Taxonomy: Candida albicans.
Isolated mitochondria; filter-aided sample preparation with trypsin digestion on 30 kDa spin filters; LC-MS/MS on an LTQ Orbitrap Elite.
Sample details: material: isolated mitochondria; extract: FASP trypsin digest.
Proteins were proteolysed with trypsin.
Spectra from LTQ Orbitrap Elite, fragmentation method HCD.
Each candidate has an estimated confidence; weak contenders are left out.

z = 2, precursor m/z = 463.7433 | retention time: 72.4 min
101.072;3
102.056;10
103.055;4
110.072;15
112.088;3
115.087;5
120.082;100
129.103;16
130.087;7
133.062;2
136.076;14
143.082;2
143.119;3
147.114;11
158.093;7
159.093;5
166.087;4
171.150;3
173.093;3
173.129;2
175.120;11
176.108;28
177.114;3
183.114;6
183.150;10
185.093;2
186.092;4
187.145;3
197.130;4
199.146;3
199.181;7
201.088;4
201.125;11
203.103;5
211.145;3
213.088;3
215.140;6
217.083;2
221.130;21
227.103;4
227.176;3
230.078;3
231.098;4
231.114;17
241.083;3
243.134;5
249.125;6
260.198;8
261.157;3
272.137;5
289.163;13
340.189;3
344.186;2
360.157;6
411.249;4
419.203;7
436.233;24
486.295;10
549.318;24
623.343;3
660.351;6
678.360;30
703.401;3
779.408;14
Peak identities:
* 102.056 = imm E
* 112.088 = imm R-NH3
* 120.082 = imm F
* 158.093 = y1-NH3
* 175.120 = y1
* 203.103 = internal TE-CO
* 213.088 = internal TE-H2O
* 215.140 = internal EL-CO
* 221.130 = a2
* 231.098 = internal TE
* 231.114 = b2-H2O
* 243.134 = internal EL
* 249.125 = b2
* 272.137 = y3-NH3
* 289.163 = y3
* 344.186 = internal TEL
* 360.157 = b3-H2O
* 419.203 = y4-NH3
* 436.233 = y4
* 549.318 = y5
* 660.351 = y6-H2O
* 678.360 = y6
* 779.408 = y7
Interpretation: FTELFGGR - 99%
PTMs: none; Calculated monoisotopic mass: 925.4658 Da; Explained intensity: 58%; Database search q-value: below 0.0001; Species: Candida albicans; Neutral mass: 925.472 Da; Order taken from the database: none